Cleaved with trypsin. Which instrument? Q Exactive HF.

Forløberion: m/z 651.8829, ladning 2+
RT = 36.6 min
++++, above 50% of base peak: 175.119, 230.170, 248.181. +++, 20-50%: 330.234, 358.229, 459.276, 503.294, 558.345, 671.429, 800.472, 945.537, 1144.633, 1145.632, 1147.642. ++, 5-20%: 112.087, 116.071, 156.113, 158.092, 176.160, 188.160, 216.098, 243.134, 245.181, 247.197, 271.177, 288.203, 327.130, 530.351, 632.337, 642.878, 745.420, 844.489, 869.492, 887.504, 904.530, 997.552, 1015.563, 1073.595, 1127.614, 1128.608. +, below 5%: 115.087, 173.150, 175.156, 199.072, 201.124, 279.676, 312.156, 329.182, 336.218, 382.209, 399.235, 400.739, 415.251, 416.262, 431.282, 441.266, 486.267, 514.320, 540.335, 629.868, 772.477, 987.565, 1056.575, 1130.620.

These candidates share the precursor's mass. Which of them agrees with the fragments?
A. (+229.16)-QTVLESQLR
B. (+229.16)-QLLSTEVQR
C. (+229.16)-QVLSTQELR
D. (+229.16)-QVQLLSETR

A - (+229.16)-QTVLESQLR. The counts of b and y ions that match are 15 for A, 6 for B, 5 for C and 3 for D.

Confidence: 0.99
Labelled peaks: imm R-NH3 at 112.09 | y1-NH3 at 158.09 | y1 at 175.12 | int(TV) at 201.12 | int(SQ) at 216.10 | cleaved tag at 230.17 | int(LE) at 243.13 | y2-NH3 at 271.18 | y2 at 288.20 | int(SQL) at 329.18 | a1 at 330.23 | b1 at 358.23 | y3-NH3 at 399.24 | y3 at 416.26 | a2 at 431.28 | b2-H2O at 441.27 | b2 at 459.28 | y4-NH3 at 486.27 | y4 at 503.29 | a3 at 530.35 | b3-H2O at 540.34 | b3 at 558.35 | y5 at 632.34 | p-H2O²⁺ at 642.88 | b4 at 671.43 | y6 at 745.42 | a5 at 772.48 | b5 at 800.47 | y7 at 844.49 | b6-H2O at 869.49 | b6 at 887.50 | y8 at 945.54 | a7 at 987.57 | b7-H2O at 997.55 | b7 at 1015.56